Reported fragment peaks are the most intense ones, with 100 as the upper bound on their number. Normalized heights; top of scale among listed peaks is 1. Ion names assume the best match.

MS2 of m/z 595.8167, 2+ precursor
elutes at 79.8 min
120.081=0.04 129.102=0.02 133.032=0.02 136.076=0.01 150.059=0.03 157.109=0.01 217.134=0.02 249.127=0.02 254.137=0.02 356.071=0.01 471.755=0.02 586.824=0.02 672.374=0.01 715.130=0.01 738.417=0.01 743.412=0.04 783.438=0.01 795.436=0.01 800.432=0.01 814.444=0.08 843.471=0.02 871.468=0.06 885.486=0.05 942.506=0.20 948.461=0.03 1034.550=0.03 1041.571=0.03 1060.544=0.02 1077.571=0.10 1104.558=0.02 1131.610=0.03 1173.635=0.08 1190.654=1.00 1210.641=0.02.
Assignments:
mz,ion
150.06,y1+ +M
249.13,y2+ +V
672.37,b6+
743.41,b7+ +A
814.44,b8+ +A
885.49,b9+ +A
942.51,b10+ +G
471.76,b10++
1041.57,b11+ +V
217.13,a2+
120.08,F immonium
Peptide call: FPKADLAAAGVM
P(correct): 0.99
Mods: none
Chemical formula: C54H87N13O15S
Monoisotopic mass: 1189.6165 Da
Precursor mass error: +1.9 ppm
Bond coverage: 6 of 11
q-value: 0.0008
Organism: Homo sapiens

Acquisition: The sample originates from Homo sapiens. Prep note: protease digestion skipped. Acquisition instrument: Orbitrap Ascend.